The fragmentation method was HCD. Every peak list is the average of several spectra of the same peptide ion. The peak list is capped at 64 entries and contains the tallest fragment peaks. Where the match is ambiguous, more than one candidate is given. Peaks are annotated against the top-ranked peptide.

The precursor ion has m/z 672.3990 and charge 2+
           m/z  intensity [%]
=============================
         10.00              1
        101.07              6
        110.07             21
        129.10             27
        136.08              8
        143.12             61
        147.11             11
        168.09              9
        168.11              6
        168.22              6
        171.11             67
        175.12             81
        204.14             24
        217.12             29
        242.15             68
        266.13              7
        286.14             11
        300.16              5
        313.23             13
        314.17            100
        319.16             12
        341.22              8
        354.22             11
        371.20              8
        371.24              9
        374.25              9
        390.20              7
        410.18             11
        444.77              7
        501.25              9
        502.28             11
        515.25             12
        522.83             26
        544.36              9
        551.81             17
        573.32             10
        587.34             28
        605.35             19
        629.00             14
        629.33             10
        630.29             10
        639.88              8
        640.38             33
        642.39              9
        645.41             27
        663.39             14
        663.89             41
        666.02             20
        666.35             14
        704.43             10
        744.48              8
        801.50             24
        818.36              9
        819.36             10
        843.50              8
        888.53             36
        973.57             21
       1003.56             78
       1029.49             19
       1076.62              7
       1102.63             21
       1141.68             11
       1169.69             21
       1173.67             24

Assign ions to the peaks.
175.12 (y1), 371.24 (y3), 605.35 (y5), 704.43 (y6), 522.83 (y9^2), 171.11 (b2), 300.16 (b3), 371.20 (b4), 640.38 (b6), 973.57 (b9), 1169.69 (b11), 354.22 (y3-NH3), 843.50 (y7-NH3), 143.12 (a2), 1141.68 (a11), 663.89 (precursor-NH3^2), 314.17 (internal EAI), 110.07 (imm(H))

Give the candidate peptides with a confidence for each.
AVEAIRVPHPVR (confidence 0.99)

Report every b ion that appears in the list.
b2, b3, b4, b6, b9 and b11.

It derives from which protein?
Uncharacterized protein YigA (yigA, P23305), residues 37 to 48.